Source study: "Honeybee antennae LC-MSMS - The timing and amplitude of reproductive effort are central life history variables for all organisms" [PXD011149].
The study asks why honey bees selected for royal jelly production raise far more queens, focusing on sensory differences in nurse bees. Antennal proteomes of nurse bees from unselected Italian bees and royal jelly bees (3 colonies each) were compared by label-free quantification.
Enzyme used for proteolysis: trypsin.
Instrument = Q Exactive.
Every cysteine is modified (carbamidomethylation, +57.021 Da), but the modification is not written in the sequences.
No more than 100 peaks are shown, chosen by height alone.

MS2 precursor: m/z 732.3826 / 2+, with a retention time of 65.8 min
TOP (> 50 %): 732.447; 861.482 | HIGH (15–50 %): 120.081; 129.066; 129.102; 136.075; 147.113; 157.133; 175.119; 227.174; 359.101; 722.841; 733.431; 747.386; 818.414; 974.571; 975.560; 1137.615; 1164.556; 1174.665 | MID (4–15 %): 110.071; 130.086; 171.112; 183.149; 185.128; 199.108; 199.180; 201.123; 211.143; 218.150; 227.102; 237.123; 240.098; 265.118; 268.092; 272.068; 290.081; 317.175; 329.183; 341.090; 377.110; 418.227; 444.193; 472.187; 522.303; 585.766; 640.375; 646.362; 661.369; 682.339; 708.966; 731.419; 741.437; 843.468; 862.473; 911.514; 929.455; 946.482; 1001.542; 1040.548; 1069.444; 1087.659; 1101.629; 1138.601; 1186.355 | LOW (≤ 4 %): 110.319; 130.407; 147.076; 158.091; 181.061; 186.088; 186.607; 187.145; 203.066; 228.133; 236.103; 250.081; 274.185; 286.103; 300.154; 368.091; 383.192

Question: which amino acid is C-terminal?
Arginine (R)

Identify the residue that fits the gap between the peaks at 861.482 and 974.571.
Gap of 113.089 observed, consistent with residue mass 113.084 for leucine or isoleucine (L/I).

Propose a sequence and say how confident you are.
- ECSLIEPILYAR 99%

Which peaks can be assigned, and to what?
175.119 (y1+); 522.303 (y4+); 861.482 (y7+); 974.571 (y8+); 1087.659 (y9+); 1174.665 (y10+); 290.081 (b2+); 377.110 (b3+); 158.091 (y1-NH3+); 843.468 (y7-H2O+); 272.068 (b2-H2O+); 359.101 (b3-H2O+); 472.187 (b4-H2O+); 136.075 (immonium Y)
Likely co-fragmented peptide: ALDSMQASLEAEAK/2 at m/z 732.36, with 147.113 (y1+); 185.128 (b2+); 218.150 (y2+); 300.154 (b3+); 418.227 (y4+); 747.386 (y7+); 946.482 (y9+); 1164.556 (y11+)